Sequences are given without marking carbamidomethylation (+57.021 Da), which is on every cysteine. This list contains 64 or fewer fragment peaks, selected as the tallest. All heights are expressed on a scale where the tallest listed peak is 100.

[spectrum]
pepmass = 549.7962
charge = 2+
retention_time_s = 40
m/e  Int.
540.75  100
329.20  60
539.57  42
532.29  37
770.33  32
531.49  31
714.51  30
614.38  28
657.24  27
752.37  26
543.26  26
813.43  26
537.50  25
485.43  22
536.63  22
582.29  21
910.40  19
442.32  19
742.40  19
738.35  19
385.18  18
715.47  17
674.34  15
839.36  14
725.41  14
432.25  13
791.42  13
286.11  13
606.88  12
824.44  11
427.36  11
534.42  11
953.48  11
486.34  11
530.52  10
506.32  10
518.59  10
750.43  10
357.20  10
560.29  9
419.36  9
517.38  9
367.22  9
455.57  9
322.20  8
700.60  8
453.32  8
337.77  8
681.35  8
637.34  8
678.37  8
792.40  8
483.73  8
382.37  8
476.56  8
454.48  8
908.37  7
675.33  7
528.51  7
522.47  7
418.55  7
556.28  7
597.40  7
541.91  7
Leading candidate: DGIAQATLPGR
How sure: secure, 99%
Modified residues: none
Chemical formula: C46H79N15O16
Calculated monoisotopic mass: 1097.5829 Da
Mass error: -4.6 ppm
Intensity explained: 39%
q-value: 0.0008
Measured neutral mass: 1097.578 Da
Stretches of unproven order: D1-I3, P9-R11
Explained peaks: {"b3": 286.11, "y3": 329.20, "b4": 357.20, "y4": 442.32, "p-H2O²⁺": 540.75, "y5": 543.26, "b6": 556.28, "y6-NH3": 597.40, "y6": 614.38, "b7": 657.24, "y7-NH3": 725.41, "y7": 742.40, "b8-H2O": 752.37, "b8": 770.33, "y8": 813.43}

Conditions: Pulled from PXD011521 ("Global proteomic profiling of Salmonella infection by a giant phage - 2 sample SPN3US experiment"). Enzyme: trypsin. Run on LTQ Orbitrap Velos. MS2 resolution: low (0.5 m/z tolerance).